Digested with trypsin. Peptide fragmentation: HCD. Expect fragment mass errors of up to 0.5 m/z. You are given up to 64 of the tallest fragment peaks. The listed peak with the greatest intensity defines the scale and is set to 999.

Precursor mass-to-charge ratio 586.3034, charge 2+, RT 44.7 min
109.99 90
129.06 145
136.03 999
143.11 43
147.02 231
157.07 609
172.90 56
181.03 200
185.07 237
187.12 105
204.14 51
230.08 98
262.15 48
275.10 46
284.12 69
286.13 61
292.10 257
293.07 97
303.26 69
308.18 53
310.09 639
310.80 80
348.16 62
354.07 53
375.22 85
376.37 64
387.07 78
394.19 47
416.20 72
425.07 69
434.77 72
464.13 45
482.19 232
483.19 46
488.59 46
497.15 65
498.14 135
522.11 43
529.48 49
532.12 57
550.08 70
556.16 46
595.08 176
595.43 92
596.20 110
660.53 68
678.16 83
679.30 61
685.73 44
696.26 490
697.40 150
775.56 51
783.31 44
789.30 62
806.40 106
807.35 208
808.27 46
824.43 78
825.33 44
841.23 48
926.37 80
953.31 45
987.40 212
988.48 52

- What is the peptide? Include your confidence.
  ALYQTLGDYK 0.99

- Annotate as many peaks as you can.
  129.06: y1-H2O
136.03: imm. Y
147.02: y1
157.07: a2
185.07: b2
292.10: y2-H2O
310.09: y2
348.16: b3
425.07: y3
464.13: y4-H2O
482.19: y4
483.19: y4 13C
595.43: y5
696.26: y6
697.40: y6 13C
806.40: y7-H2O
807.35: y7-NH3
808.27: y7-NH3 13C
824.43: y7
825.33: y7 13C
987.40: y8
988.48: y8 13C

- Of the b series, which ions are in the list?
  b2 and b3.

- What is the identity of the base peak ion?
  Peak m/z 136.03 -> imm. Y: the immonium ion of tyrosine.

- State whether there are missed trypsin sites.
  None present.

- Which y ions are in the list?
  y1, y2, y3, y4, y5, y6, y7 and y8.